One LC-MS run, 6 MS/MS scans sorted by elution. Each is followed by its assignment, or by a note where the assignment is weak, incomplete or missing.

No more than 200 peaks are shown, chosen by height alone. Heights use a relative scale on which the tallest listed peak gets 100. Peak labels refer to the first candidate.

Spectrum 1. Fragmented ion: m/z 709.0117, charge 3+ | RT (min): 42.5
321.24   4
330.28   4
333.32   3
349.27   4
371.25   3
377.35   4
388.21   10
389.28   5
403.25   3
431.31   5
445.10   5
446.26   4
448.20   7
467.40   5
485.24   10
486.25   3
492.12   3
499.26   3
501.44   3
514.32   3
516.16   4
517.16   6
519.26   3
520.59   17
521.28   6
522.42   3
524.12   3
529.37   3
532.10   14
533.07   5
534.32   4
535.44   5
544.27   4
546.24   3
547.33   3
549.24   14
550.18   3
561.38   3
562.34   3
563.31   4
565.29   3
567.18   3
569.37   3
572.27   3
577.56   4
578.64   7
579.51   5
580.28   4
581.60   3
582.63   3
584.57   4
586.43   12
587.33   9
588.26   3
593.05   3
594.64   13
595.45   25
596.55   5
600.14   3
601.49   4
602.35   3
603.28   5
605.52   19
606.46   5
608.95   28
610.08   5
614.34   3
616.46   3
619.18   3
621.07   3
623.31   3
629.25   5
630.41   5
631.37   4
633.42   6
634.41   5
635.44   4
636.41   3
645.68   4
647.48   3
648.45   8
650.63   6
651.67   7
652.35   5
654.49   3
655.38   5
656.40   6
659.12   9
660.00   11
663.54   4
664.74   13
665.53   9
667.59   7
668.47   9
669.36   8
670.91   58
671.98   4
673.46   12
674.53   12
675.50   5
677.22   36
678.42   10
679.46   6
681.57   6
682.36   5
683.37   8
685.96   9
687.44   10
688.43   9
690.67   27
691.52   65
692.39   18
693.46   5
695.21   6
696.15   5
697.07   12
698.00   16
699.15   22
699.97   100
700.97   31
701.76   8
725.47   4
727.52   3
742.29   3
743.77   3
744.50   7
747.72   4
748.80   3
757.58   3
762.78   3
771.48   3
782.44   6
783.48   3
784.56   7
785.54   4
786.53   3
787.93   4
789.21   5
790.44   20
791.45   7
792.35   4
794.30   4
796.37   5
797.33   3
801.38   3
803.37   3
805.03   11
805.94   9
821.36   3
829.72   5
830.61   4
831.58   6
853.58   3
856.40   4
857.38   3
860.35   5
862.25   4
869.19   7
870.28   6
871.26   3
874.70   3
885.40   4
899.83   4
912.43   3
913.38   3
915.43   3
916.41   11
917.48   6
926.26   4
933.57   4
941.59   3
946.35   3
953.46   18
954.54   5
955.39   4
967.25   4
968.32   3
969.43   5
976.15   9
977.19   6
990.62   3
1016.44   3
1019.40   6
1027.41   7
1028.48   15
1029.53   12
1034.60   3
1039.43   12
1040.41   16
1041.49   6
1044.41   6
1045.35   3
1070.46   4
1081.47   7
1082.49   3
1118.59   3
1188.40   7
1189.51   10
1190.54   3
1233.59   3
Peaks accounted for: no ion series assigned
Candidate: unidentified

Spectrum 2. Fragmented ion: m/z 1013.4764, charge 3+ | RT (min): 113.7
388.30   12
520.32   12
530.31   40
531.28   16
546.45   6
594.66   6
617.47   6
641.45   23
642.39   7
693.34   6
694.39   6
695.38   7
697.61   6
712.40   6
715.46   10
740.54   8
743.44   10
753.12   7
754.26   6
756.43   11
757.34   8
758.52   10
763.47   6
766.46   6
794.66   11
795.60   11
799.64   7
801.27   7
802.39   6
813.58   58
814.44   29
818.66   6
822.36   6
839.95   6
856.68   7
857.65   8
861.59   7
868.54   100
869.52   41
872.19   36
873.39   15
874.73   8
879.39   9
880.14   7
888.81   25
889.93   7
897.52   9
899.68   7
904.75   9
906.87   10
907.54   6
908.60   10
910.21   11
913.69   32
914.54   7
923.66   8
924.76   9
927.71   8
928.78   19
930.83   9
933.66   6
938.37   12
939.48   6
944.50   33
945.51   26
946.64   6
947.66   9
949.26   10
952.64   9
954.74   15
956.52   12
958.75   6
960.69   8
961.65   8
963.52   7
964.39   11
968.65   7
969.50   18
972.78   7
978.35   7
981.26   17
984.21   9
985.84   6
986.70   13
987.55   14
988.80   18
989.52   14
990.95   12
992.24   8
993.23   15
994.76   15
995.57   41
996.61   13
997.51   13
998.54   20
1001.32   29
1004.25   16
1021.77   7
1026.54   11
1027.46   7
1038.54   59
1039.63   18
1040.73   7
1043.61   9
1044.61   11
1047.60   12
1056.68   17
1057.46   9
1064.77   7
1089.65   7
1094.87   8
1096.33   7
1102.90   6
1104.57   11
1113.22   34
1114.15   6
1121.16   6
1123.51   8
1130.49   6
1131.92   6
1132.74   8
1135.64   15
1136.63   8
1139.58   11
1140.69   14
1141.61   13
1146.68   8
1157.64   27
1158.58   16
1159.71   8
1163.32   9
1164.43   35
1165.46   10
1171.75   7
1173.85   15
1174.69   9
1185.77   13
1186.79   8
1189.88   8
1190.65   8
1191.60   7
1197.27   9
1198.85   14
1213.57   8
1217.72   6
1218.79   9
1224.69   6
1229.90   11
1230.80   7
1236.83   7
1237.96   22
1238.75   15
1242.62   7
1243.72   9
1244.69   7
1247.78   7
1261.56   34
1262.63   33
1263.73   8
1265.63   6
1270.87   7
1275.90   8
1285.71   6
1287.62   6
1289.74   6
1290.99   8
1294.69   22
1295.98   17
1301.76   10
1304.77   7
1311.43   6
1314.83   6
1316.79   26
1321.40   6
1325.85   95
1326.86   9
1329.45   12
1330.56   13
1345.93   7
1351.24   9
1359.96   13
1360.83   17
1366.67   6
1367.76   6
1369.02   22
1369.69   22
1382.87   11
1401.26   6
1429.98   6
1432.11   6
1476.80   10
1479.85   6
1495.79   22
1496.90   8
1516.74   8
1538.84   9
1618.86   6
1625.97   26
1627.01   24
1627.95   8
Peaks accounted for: 1325.85 b26 2+, 1038.54 b20-H2O 2+, 813.58 y9, 1261.56 b12, 1113.22 b21 2+, 1262.63 b12 isotope, 944.50 y10, 814.44 y9 isotope, 641.45 y7, 388.30 y4, 1047.60 b20 2+, 756.43 y8, 947.66 b18 2+, 924.76 y19 2+, 1043.61 y11 or b10, 1516.74 b15, 642.39 y7 isotope
Candidate: LPEATSSLDEM[+15.9949]APGTTFQ[+0.9840]TVMGDPGVSPGK isolated at M+1 (strong, 85%)

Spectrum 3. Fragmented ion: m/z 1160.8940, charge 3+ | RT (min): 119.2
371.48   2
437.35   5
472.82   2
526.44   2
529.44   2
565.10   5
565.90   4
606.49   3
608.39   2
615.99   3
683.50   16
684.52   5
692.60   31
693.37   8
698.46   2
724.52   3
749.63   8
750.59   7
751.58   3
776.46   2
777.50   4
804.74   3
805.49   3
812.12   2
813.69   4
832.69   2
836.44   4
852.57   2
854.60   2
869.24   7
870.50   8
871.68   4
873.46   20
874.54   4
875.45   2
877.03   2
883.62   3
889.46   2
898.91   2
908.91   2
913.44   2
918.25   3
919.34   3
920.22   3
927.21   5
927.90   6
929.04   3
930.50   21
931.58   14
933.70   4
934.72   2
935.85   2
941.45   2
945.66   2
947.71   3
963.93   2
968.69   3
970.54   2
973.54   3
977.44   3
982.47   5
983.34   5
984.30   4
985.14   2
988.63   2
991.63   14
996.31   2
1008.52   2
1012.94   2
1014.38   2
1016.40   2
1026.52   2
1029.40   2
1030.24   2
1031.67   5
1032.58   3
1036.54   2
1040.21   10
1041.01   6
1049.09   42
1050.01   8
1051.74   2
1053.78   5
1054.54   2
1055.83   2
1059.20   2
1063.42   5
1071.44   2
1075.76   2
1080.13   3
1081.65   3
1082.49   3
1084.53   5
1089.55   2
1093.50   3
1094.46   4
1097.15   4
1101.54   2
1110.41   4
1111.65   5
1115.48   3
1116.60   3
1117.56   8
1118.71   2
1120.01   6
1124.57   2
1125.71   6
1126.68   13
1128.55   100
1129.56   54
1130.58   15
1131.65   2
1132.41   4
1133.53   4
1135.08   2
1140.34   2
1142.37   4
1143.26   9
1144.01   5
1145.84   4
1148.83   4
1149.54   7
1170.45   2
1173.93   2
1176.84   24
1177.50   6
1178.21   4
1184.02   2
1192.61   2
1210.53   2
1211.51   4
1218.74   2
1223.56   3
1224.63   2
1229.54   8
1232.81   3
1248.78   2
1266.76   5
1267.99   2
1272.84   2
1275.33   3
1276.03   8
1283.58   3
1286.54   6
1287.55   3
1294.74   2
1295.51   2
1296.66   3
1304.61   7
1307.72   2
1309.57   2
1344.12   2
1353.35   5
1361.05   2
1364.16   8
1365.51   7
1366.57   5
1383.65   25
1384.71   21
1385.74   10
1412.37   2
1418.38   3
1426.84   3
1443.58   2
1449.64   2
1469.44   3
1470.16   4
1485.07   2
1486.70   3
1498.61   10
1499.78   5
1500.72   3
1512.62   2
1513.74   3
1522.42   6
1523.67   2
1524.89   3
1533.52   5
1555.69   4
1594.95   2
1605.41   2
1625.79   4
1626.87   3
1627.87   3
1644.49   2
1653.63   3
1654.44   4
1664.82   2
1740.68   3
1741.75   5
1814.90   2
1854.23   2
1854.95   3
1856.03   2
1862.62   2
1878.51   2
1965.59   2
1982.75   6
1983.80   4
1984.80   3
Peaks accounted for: 1128.55 y10, 1129.56 y10 isotope, 1049.09 b18 2+, 692.60 y13 2+, 1383.65 y13, 1176.84 b21 2+, 1384.71 y13 isotope, 930.50 y8, 873.46 y7, 683.50 b12 2+, 991.63 b17 2+, 931.58 y8 isotope, 1126.68 y20 2+, 1040.21 b18-H2O 2+, 1498.61 y14, 1229.54 y11, 870.50 y16 2+, 749.63 y14 2+, 1286.54 y12, 1499.78 y14 isotope, 874.54 y7 isotope, 1625.79 b14, 1854.95 y17, 1115.48 b10, 1740.68 b15, 1856.03 y17 isotope, 1210.53 b11-H2O, 913.44 y8-NH3, 776.46 y6, 1016.40 b9
Candidate: LATEQSEEQVLHMEDLQDPGTPTGPPLEYVR isolated at M+1 (strong, 85%)

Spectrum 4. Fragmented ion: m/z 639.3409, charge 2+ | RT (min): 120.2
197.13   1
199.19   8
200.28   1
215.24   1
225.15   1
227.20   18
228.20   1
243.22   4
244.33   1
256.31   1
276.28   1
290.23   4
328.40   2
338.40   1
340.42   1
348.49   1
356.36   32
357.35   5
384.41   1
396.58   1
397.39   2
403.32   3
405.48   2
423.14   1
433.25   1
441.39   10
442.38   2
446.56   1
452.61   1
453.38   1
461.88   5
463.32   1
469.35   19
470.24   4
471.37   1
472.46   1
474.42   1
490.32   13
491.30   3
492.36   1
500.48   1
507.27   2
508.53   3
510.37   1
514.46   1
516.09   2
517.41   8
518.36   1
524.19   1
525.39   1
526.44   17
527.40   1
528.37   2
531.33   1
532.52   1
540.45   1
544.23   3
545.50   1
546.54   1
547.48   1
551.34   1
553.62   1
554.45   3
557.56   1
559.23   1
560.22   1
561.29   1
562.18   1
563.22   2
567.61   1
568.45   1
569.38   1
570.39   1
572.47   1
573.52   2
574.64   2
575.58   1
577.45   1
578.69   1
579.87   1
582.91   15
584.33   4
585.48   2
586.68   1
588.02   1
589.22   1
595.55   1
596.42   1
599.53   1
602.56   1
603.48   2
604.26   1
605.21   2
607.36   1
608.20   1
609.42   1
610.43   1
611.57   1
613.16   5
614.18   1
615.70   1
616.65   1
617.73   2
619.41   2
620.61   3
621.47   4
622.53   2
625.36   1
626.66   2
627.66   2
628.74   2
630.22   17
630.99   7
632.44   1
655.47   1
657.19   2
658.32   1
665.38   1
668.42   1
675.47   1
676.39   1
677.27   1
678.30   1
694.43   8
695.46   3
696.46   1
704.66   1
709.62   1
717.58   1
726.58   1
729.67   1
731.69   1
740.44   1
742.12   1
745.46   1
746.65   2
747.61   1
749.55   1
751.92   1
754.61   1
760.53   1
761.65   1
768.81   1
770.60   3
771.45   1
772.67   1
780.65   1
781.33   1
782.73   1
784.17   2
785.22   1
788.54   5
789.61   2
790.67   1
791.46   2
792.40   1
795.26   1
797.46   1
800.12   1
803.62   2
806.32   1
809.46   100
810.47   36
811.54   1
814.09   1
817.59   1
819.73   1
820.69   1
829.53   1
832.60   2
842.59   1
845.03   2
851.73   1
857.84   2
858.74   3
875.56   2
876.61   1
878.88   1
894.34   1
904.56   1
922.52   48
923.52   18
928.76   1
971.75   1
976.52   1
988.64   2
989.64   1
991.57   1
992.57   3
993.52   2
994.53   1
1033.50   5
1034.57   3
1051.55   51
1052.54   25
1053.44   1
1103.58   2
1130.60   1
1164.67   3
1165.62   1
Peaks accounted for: 809.46 y7, 1051.55 y9, 922.52 y8, 810.47 y7 isotope, 356.36 b3, 1052.54 y9 isotope, 469.35 b4, 923.52 y8 isotope, 227.20 b2, 630.22 parent-H2O 2+, 526.44 y9 2+, 582.91 y10 2+, 490.32 y4, 441.39 a4, 694.43 y6, 517.41 y9-H2O 2+, 199.19 a2, 788.54 b7, 1033.50 y9-H2O, 357.35 b3 isotope, 461.88 y8 2+, 584.33 b5, 470.24 b4 isotope, 290.23 y2, 403.32 y3, 695.46 y6 isotope, 1164.67 y10, 491.30 y4 isotope, 770.60 b7-H2O, 791.46 y7-H2O, 875.56 b8, 619.41 y5-H2O, 789.61 b7 isotope, 585.48 b5 isotope, 792.40 y7-H2O isotope, 876.61 b8 isotope, 1165.62 y10 isotope
Candidate: ILEIN[+0.9840]GFSLDR (very strong, 99%)

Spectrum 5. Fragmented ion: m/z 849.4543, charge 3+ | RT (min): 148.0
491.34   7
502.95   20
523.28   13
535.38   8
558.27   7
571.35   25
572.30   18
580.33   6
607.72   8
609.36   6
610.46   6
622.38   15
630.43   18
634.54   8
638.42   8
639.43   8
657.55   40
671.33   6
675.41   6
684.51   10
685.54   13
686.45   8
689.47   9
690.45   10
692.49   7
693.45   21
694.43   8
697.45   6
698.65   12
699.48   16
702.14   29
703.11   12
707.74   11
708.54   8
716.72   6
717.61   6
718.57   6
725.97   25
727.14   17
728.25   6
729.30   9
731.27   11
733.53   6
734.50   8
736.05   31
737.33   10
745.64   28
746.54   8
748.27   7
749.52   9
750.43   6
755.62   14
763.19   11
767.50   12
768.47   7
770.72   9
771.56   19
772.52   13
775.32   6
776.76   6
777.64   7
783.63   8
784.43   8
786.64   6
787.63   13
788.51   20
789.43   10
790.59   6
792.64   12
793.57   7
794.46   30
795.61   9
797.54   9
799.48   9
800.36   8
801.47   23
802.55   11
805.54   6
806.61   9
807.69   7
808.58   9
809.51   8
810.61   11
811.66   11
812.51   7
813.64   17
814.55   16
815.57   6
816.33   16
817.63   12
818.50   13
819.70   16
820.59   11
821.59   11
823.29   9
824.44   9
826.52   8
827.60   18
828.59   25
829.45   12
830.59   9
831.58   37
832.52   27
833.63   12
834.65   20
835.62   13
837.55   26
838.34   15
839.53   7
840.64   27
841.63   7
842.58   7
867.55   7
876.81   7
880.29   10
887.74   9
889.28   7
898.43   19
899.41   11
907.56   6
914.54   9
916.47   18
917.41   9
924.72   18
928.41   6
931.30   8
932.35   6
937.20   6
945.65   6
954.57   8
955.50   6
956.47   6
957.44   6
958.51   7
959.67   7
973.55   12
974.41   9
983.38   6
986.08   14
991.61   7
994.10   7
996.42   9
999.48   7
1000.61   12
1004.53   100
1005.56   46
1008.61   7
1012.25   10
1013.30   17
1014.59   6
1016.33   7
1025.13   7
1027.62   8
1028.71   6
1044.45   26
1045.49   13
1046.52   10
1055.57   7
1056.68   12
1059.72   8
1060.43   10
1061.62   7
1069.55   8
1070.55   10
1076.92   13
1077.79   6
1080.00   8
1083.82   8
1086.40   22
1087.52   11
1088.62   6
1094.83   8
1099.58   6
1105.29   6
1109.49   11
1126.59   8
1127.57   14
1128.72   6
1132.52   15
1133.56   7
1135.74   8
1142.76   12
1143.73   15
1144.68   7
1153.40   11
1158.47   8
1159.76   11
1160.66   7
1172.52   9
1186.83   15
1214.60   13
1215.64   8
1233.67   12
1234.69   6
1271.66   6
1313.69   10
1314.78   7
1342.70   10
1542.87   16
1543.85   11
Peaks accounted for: 1004.53 y9, 1005.56 y9 isotope, 657.55 b12 2+, 794.46 y7, 693.45 y6, 788.51 b7, 916.47 b8, 1542.87 b14, 1186.83 b22 2+, 622.38 y5, 1132.52 y10, 1214.60 b11, 523.28 y4, 787.63 y14 2+, 1233.67 y11, 973.55 b9, 1153.40 y21 2+, 1543.85 b14 isotope, 880.29 y16 2+, 1313.69 b12, 789.43 b7 isotope, 795.61 y7 isotope, 917.41 b8 isotope, 974.41 b9 isotope, 694.43 y6 isotope, 1215.64 b11 isotope, 1133.56 y10 isotope, 1234.69 y11 isotope, 907.56 y8
Candidate: [+57.0215]-ALDFGNLQGLQVTQPITAVQGYR (very weak, 30%)

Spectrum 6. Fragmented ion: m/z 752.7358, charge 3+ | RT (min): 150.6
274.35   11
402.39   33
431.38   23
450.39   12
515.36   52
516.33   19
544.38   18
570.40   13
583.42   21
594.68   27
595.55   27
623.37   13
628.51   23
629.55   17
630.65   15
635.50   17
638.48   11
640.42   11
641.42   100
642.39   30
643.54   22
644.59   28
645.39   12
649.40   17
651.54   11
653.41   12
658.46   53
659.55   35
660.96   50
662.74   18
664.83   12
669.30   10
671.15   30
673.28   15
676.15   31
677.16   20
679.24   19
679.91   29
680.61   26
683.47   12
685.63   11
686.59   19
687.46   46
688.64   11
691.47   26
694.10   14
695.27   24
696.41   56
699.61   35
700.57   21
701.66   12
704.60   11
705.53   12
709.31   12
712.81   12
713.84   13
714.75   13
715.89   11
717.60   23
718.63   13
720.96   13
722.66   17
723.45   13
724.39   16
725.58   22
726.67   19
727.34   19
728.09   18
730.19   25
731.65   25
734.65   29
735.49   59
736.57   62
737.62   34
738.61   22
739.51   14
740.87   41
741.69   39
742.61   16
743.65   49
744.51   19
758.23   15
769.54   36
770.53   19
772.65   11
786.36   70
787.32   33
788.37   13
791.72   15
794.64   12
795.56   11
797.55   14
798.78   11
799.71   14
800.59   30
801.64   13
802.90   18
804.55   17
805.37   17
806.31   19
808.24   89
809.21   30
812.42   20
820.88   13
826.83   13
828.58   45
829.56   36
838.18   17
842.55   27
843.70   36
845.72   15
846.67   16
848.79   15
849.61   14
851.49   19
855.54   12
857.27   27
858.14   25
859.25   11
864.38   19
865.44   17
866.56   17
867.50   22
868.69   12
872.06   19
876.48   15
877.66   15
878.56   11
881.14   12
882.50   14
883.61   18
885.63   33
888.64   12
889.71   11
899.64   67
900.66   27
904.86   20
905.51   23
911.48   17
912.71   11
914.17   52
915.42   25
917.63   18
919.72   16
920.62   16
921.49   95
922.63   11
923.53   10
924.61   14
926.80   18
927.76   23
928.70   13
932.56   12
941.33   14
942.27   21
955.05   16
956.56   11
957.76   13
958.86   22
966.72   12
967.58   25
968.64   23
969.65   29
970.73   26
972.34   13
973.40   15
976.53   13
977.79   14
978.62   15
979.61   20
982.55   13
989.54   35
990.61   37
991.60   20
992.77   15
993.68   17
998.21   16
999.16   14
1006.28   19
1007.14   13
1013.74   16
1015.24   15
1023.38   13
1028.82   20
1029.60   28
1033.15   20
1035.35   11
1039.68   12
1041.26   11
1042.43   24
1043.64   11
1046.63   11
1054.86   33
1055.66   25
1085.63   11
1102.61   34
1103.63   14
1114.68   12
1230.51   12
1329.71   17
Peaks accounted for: 641.42 y6, 914.17 b16 2+, 769.54 y7, 642.39 y6 isotope, 969.65 b9, 1029.60 y9, 644.59 y11 2+, 857.27 b15 2+, 770.53 y7 isotope, 544.38 y5, 998.21 b18 2+, 882.50 y8, 570.40 b5, 683.47 b6
Candidate: LIDDLIGKTQ[+0.9840]EFLQPNPASR (weak, 50%) / LIDDLIGKTQEFLQ[+0.9840]PNPASR (very weak, 20%) / LIDDLIGKTQEFLQPNPASR isolated at M+1 (very weak, 15%)

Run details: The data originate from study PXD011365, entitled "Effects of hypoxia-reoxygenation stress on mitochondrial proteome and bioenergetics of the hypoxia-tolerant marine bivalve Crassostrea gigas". Source species: Magallana gigas. Recorded for this sample: material: gill mitochondria; extract: phosphoprotein-enriched mitochondrial proteins. The protease here was trypsin. For these spectra the fragmentation method was CID. MS2 resolution: low (0.5 m/z tolerance).